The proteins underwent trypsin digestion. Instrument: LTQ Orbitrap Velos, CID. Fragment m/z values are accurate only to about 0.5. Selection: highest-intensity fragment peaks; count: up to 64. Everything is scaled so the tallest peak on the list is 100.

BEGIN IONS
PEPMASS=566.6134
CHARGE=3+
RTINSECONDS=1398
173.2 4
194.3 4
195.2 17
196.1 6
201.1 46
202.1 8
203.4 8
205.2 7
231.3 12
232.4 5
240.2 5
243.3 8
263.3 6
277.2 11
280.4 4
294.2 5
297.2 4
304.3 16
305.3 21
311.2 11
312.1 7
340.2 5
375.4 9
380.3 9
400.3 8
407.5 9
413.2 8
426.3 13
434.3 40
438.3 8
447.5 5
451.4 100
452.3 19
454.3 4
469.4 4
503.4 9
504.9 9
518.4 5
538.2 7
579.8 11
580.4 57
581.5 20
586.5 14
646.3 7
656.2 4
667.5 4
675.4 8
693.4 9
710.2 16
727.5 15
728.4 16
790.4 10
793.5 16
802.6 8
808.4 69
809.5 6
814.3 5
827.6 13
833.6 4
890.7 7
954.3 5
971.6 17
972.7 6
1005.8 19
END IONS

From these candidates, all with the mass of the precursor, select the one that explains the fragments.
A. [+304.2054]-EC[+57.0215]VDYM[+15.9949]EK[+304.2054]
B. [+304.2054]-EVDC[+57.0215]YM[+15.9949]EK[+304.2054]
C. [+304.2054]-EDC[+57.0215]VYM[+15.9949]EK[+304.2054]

A. Matched b and y fragment ions: 10 for A, 7 for B and 7 for C.

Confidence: 98%
Peak assignments: 451.4 y1 +K[+304.2054], 580.4 y2 +E, 727.5 y3 +M[+15.9949], 503.4 y5^2 +DY, 434.3 b1 +[+304.2054]-E, 693.4 b3 +C[+57.0215]V, 808.4 b4 +D, 971.6 b5 +Y, 675.4 b3-18, 790.4 b4-18, 452.3 y1 iso1, 581.5 y2 iso1, 809.5 b4 iso1, 972.7 b5 iso1